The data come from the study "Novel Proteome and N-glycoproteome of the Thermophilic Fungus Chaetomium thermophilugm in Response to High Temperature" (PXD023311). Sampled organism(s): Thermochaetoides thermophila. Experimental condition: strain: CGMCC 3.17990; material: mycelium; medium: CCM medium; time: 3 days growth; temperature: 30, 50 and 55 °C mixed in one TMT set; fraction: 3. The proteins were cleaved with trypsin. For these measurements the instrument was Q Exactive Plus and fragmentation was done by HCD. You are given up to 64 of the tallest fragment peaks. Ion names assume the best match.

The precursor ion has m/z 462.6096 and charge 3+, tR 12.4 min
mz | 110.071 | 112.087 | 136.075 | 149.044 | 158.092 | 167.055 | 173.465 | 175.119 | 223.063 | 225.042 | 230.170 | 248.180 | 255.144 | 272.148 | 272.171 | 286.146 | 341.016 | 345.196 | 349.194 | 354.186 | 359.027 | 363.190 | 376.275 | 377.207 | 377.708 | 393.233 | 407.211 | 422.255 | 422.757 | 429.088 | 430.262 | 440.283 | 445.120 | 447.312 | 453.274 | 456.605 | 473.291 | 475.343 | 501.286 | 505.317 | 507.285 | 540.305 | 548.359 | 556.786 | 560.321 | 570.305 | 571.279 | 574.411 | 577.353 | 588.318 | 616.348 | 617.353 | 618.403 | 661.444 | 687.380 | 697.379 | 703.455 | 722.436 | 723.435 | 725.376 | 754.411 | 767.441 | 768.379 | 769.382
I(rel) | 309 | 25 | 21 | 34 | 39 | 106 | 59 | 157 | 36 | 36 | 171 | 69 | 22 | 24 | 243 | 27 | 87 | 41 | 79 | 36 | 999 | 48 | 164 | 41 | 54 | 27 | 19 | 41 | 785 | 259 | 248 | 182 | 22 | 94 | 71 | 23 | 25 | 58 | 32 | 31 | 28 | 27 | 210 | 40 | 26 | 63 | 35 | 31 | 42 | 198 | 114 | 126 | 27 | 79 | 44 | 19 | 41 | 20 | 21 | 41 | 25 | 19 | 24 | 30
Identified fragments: 376.28: y1 +K[+229.1629] | 447.31: y2 +A | 548.36: y3 +T | 661.44: y4 +L | 345.20: b1 +[+229.1629]-N[+0.9840] | 501.29: b3 +GV | 588.32: b4 +S | 725.38: b5 +H | 363.19: b5^2 | 570.31: b4-H2O | 354.19: b5-H2O^2 | 473.29: a3 | 560.32: a4 | 697.38: a5 | 456.61: parent-H2O^3 | 110.07: Imm-H | 230.17: intact tag
Best hit: [+229.1629]-N[+0.9840]GVSHLTAK[+229.1629]
Confidence: 99%
PTMs: a TMT 6/10/11-plex tag on the N-terminus, deamidation on N1 and a TMT 6/10/11-plex tag on K9 | Elemental formula: C55[13C]8H106N14[15N]2O18 | Monoisotopic mass: 1384.8080 Da | Precursor error: -0.7 ppm | Explained intensity: 26% | Cleavages seen: 7 of 8 | Source protein: Acetyl-CoA carboxylase-like protein (CTHT_0021690, G0S3L5) | Position in protein: 1826-1834 | Neutral mass: 1384.807 Da